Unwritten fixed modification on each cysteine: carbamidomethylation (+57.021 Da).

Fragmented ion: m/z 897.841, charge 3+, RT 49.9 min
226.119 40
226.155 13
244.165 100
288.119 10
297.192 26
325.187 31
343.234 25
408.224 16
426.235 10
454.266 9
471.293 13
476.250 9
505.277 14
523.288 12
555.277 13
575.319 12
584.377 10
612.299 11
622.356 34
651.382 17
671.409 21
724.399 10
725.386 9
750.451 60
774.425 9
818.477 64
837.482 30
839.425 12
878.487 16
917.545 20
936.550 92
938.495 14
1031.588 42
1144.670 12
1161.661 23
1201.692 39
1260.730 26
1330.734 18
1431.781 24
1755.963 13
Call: SVKPAGPSLVPGAVTEGLNVFSLQVPK
Reliability: 99%
Could also be: none found
Bonds covered: 16 of 26
Protein match: Pyruvate dehydrogenase complex protein X component, mitochondrial (CTHT_0025050, G0S5Q0)
Position in protein: 390-416
Taxon: Chaetomium thermophilum
Stretches of unproven order: S1-S8, P11-A13, P26-K27
Ions assigned:
y2 244.165
b10 936.550
y7 818.477
y9 1031.588
int PAG 226.119
y11 1201.692
b14-NH3^2 622.356
int QVP 325.187
b9 837.482
b3-H2O 297.192
b14 1260.730
y3 343.234
y13 1431.781
b13 1161.661
y6 671.409
y8 917.545
y12 1330.734
y17^2 878.487
y17 1755.963
y4 471.293
int PGAVTE 555.277
y2-H2O 226.155
y10 1144.670
b6-NH3 523.288
y5 584.377
int PGAVT 426.235
int TEG 288.119
b8 724.399
y4-NH3 454.266
b17^2 774.425
int FSLQ 476.250

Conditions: The origin of the sample is Thermochaetoides thermophila. Sample details: material: purified mitochondrial complex I. The protease here was trypsin. Recorded with HCD fragmentation (instrument: Orbitrap Fusion Lumos).